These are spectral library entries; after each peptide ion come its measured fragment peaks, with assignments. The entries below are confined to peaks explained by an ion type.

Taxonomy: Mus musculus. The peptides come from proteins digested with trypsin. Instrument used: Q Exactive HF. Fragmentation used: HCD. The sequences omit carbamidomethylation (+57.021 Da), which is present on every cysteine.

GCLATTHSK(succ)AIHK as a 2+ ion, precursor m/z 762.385
m/z:110.072; I:88; label:imm(H)
m/z:129.102; I:21; label:y1-H2O
m/z:130.087; I:11; label:y1-NH3
m/z:147.113; I:23; label:y1
m/z:190.064; I:13; label:a2
m/z:218.059; I:100; label:b2
m/z:251.150; I:6; label:IH internal
m/z:266.161; I:35; label:y2-H2O
m/z:284.171; I:56; label:y2
m/z:331.143; I:48; label:b3
m/z:397.255; I:8; label:y3
m/z:402.179; I:11; label:b4
m/z:468.294; I:10; label:y4
m/z:561.801; I:6; label:y9 2+
m/z:597.314; I:8; label:y10 2+
m/z:653.861; I:8; label:y11 2+
m/z:689.332; I:8; label:b12 2+
m/z:753.380; I:11; label:precursor-H2O 2+
m/z:753.877; I:13; label:precursor-NH3 2+
m/z:783.438; I:16; label:y6
m/z:920.496; I:19; label:y7
m/z:1021.538; I:14; label:y8
m/z:1122.590; I:17; label:y9
m/z:1127.519; I:13; label:b10
m/z:1193.622; I:15; label:y10
m/z:1240.600; I:14; label:b11
Assignment confidence: strong, 90%

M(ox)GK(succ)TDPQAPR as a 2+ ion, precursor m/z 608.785
m/z:158.093; I:6; label:y1-NH3
m/z:175.119; I:15; label:y1
m/z:255.144; I:5; label:y2-NH3
m/z:272.172; I:31; label:y2
m/z:341.146; I:5; label:DPQ internal
m/z:343.209; I:9; label:y3
m/z:369.177; I:15; label:b3-CH4SO
m/z:415.166; I:6; label:b3-H2O
m/z:433.175; I:18; label:b3
m/z:568.320; I:100; label:y5
m/z:784.395; I:22; label:y7
Assignment confidence: strong, 90%

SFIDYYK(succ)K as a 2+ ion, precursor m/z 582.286
m/z:120.081; I:33; label:imm(F)
m/z:129.103; I:20; label:y1-H2O
m/z:130.086; I:7; label:y1-NH3
m/z:136.076; I:30; label:imm(Y)
m/z:147.113; I:9; label:y1
m/z:201.124; I:7; label:ID-CO internal
m/z:207.113; I:100; label:a2
m/z:229.118; I:5; label:ID internal
m/z:233.165; I:9; label:FI-CO internal
m/z:235.108; I:25; label:b2
m/z:261.161; I:5; label:FI internal
m/z:375.224; I:14; label:y2
m/z:392.181; I:9; label:YK(succ) internal
m/z:538.286; I:6; label:y3
m/z:701.352; I:7; label:y4
m/z:816.375; I:13; label:y5
m/z:929.468; I:8; label:y6
Assignment confidence: strong, 90%

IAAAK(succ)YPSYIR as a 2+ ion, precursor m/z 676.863
m/z:115.087; I:8; label:AA-CO internal
m/z:136.075; I:11; label:imm(Y)
m/z:143.081; I:7; label:AA internal
m/z:157.133; I:41; label:a2
m/z:175.119; I:26; label:y1
m/z:185.128; I:74; label:b2
m/z:256.165; I:44; label:b3
m/z:300.154; I:31; label:AK(succ) internal
m/z:364.186; I:9; label:SYI internal
m/z:371.191; I:29; label:AAK(succ) internal
m/z:442.230; I:13; label:AAAK(succ) internal
m/z:618.325; I:9; label:y5-NH3
m/z:635.351; I:100; label:y5
m/z:781.381; I:6; label:y6-NH3
m/z:798.413; I:71; label:y6
m/z:1026.532; I:19; label:y7
m/z:1097.558; I:15; label:y8
m/z:1168.597; I:18; label:y9
m/z:1239.630; I:7; label:y10
Assignment confidence: strong, 90%

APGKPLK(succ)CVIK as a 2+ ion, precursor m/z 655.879
m/z:129.102; I:100; label:y1-H2O
m/z:130.086; I:14; label:y1-NH3
m/z:141.102; I:51; label:a2
m/z:147.113; I:25; label:y1
m/z:155.082; I:6; label:PG internal
m/z:169.097; I:38; label:b2
m/z:186.124; I:46; label:GK internal
m/z:208.108; I:5; label:b3-H2O
m/z:226.118; I:15; label:b3
m/z:260.108; I:4; label:CV internal
m/z:260.197; I:15; label:y2
m/z:283.176; I:82; label:PGK internal
m/z:336.203; I:4; label:b4-H2O
m/z:354.213; I:22; label:b4
m/z:439.256; I:14; label:PLK(succ) internal
m/z:479.275; I:8; label:y7 2+
m/z:519.295; I:13; label:y4
m/z:543.323; I:5; label:y8 2+
m/z:599.284; I:8; label:PLK(succ)C internal
m/z:620.359; I:21; label:y10 2+
m/z:698.355; I:12; label:PLK(succ)CV internal
m/z:747.407; I:6; label:y5
m/z:811.440; I:7; label:PLK(succ)CVI internal
m/z:860.492; I:3; label:y6
m/z:957.543; I:82; label:y7
m/z:1051.553; I:4; label:b9
m/z:1142.659; I:10; label:y9
Assignment confidence: strong, 90%